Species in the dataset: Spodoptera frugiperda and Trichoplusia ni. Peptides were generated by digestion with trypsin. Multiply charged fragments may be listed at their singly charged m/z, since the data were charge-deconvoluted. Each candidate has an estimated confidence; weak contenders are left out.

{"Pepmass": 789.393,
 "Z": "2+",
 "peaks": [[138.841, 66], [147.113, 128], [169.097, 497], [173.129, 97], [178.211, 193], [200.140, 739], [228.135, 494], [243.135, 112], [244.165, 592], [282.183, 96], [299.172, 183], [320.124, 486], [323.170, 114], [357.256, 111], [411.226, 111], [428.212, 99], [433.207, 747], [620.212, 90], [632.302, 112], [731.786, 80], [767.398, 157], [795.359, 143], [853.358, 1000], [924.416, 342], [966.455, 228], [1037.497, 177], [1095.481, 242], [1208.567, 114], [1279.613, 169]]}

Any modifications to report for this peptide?
Modifications to report: none.

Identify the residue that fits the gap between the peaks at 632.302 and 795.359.
The two peaks differ by 163.057; this matches tyrosine (Y), residue mass 163.063.

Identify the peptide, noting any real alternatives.
NLAELLEYEQNNK (secure, 99%)

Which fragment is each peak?
y1+	147.113
a2+	200.140
b2+	228.135
b3+	299.172
b4+	428.212
y5+	632.302
y6+	795.359
y7+	924.416
y8+	1037.497
y10+	1279.613

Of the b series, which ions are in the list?
b2, b3 and b4.

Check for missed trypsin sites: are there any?
None.